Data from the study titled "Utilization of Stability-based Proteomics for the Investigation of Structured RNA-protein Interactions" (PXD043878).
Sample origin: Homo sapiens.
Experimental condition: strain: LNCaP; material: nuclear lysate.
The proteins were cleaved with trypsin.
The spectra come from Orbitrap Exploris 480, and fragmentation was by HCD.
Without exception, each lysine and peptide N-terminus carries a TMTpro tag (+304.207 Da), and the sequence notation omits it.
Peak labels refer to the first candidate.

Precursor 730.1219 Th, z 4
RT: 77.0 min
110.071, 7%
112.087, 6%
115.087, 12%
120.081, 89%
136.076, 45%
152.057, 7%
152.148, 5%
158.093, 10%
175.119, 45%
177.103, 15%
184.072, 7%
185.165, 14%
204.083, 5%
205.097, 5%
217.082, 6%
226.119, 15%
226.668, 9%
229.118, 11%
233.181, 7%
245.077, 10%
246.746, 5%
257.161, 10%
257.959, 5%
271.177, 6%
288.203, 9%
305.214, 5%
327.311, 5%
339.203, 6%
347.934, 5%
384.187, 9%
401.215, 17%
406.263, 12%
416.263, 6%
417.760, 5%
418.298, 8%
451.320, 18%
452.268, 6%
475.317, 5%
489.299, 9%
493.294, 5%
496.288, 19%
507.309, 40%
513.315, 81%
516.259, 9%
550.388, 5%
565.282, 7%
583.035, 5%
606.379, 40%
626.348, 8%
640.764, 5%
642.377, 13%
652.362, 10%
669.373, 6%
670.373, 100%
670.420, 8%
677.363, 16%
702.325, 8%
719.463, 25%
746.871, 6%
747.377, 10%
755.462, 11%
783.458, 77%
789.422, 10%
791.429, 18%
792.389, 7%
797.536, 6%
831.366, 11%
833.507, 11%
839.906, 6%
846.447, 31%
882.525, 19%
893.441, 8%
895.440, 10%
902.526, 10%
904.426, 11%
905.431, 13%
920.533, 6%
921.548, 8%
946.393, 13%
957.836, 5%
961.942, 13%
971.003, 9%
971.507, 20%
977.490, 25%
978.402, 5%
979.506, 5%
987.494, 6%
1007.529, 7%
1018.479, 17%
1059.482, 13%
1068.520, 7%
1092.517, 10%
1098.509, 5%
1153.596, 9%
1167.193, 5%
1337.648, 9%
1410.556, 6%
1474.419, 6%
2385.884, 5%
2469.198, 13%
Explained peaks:
175.119: y1 +R
288.203: y2 +I
416.263: y3 +Q
513.315: y4 +P
257.161: y4++
789.422: y6 +FE
846.447: y7 +G
977.490: y8 +M
1092.517: y9 +D
746.871: y12++ +RML
839.906: y14++ +AD
904.426: y15++ +E
961.942: y16++ +D
1018.479: y17++ +L
406.263: b1 +T
507.309: b2 +T
670.373: b3 +Y
783.458: b4 +L
882.525: b5 +V
791.429: b11++
971.003: b14++ +MLD
158.093: y1-NH3
271.177: y2-NH3
496.288: y4-NH3
489.299: b2-H2O
652.362: b3-H2O
642.377: a3
755.462: a4
177.103: internal GF-CO
205.097: internal GF
217.082: internal DE-CO
226.119: internal PQ
229.118: internal LD
245.077: internal DE
339.203: internal PQI
516.259: internal DRML
112.087: immonium R-NH3
120.081: immonium F
136.076: immonium Y
305.214: cleaved tag
747.377: y12++ M+1
Assignment: TTYLVLDEADRMLDMGFEPQIR (very strong, 99%)
Modified residues: only the fixed ones; Formula: C122[13C]7H206N30[15N]2O40S2; Error: -3.5 ppm; Cleavages seen: 18 of 21; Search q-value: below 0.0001; Protein: Probable ATP-dependent RNA helicase DDX5 (DDX5, P17844); Location: 242-263; Species: Homo sapiens; Observed mass: 2916.458 Da